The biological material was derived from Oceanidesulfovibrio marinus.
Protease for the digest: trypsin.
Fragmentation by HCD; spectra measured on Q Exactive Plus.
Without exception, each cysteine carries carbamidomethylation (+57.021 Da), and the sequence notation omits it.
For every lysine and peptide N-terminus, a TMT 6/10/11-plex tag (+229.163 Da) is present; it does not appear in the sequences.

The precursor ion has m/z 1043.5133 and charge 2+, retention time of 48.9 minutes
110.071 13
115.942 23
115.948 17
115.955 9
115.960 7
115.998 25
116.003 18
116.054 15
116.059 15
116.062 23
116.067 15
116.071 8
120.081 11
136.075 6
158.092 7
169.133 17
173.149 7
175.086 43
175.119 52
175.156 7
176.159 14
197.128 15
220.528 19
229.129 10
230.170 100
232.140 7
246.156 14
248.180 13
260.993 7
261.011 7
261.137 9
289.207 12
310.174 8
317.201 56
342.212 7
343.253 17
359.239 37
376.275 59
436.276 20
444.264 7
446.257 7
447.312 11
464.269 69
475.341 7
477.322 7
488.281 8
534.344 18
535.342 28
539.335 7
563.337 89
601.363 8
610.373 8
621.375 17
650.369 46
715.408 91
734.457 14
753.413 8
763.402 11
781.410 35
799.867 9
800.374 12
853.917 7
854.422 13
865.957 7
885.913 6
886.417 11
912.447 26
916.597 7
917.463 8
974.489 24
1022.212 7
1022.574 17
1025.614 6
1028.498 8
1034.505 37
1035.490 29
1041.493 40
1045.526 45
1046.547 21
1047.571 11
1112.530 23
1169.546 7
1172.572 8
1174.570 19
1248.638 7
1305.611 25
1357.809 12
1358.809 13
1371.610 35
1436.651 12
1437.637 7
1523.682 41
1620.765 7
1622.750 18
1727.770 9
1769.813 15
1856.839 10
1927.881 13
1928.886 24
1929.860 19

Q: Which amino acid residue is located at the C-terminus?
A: R, arginine.

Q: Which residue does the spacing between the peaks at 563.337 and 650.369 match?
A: Spacing 87.032 -> serine (S), residue mass 87.032.

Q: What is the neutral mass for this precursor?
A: Subtract 1.00728 from the m/z and multiply the result by 2: 2085.012 Da.

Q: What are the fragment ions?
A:
mz,ion
175.119,y1 +R
246.156,y2 +A
359.239,y3 +I
488.281,y4 +E
601.363,y5 +L
715.408,y6 +N
917.463,y8 +SD
974.489,y9 +G
1045.526,y10 +A
1174.570,y11 +E
1305.611,y12 +M
1436.651,y13 +M
1523.682,y14 +S
1622.750,y15 +V
1769.813,y16 +F
317.201,b1 +S
464.269,b2 +F
563.337,b3 +V
650.369,b4 +S
781.410,b5 +M
912.447,b6 +M
1041.493,b7 +E
1112.530,b8 +A
1169.546,b9 +G
1371.610,b11 +SD
1727.770,b14 +NLE
158.092,y1-NH3
229.129,y2-NH3
342.212,y3-NH3
1028.498,y10-NH3
446.257,b2-H2O
763.402,b5-H2O
289.207,a1
436.276,a2
535.342,a3
753.413,a5
1034.505,p-H2O^2+
120.081,imm(F)
230.170,intact tag

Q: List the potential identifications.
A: SFVSMMEAGSDNLEIAR
Estimated confidence: 0.99
Could also be: none close

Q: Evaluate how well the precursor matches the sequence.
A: Expected m/z 1043.5110; deviation +2.2 ppm.

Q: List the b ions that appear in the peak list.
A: b1, b2, b3, b4, b5, b6, b7, b8, b9, b11 and b14.

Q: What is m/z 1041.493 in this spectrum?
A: Assignment for m/z 1041.493: b7, i.e. the first 7 residues (SFVSMME), charge 1+.

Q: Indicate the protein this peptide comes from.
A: EAL domain-containing protein (E8L03_16040, A0ABX6NKX1), residues 841 to 857 (shared; other genes: 1).